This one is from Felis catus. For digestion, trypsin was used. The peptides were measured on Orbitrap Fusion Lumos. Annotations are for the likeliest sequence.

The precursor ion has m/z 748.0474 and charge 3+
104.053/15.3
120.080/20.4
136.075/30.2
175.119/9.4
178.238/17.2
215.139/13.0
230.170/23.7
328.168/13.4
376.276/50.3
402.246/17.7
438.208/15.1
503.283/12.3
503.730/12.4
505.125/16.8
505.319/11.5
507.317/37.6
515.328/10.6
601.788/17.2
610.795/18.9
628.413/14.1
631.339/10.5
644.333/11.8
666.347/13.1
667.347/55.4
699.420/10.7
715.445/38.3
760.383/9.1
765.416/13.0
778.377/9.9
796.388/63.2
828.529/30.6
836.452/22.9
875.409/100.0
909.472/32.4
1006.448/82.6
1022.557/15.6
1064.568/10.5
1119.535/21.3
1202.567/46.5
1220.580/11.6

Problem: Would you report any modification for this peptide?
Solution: Yes, as follows: a TMT 6/10/11-plex tag on the N-terminus, carbamidomethylation on C12 and a TMT 6/10/11-plex tag on K14.

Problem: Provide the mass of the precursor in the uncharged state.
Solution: First m/z − 1.00728, then × 3: 2241.120 Da.

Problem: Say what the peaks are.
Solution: 104.053 is imm M, 215.139 is int LT, 230.170 is cleaved tag, 376.276 is y1, 503.283 is b2, 507.317 is y2, 631.339 is b3, 667.347 is y3, 760.383 is b4, 778.377 is y4-H2O, 796.388 is y4, 875.409 is b5, 909.472 is y5, 1006.448 is b6, 1022.557 is y6, 1119.535 is b7, 1202.567 is b8-H2O, 1220.580 is b8

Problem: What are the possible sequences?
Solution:
* (+229.16)-WSQEDMLTLLEC(+57.02)MK(+229.16)	very high

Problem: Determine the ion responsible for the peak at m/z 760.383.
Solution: m/z 760.383 is identified as b4, representing the first 4 residues (WSQE), charge 1+.